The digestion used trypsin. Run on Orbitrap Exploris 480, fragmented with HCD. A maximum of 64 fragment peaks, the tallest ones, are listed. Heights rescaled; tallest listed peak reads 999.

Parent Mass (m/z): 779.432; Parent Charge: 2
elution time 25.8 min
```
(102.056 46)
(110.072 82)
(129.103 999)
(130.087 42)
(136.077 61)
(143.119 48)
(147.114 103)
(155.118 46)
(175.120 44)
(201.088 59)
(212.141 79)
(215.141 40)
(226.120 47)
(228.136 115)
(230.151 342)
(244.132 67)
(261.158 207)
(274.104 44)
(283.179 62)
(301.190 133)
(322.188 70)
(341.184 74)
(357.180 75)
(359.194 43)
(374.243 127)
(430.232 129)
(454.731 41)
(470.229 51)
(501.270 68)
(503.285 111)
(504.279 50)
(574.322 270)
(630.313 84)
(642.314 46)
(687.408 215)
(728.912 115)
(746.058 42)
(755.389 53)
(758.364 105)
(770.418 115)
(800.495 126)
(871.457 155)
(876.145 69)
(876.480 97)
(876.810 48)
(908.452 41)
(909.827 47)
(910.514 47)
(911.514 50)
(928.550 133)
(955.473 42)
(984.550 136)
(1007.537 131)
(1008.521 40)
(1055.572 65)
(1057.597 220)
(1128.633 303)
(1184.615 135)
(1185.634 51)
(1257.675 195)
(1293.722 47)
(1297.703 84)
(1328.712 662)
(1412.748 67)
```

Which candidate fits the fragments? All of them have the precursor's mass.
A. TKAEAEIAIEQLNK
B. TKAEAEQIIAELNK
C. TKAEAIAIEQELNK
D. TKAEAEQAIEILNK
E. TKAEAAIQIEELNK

(B)
A count of matched b and y ions gives 16 for A, 24 for B, 16 for C, 18 for D and 16 for E.

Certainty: secure, 99%
Interpreted peaks:
- y1, 147.114
- y2, 261.158
- y3, 374.243
- y4, 503.285
- y5, 574.322
- y6, 687.408
- y7, 800.495
- y8, 928.550
- y9, 1057.597
- y10, 1128.633
- y11, 1257.675
- y12, 1328.712
- y13^2, 728.912
- b2, 230.151
- b3, 301.190
- b4, 430.232
- b5, 501.270
- b6, 630.313
- b7, 758.364
- b8, 871.457
- b9, 984.550
- b10, 1055.572
- b11, 1184.615
- b12, 1297.703
- y1-H2O, 129.103
- y1-NH3, 130.087
- y2-NH3, 244.132
- y8-NH3, 911.514
- b2-H2O, 212.141
- b3-H2O, 283.179
- precursor-H2O^2, 770.418
- internal AE, 201.088
- internal LN, 228.136
- internal ELN, 357.180
- imm. E, 102.056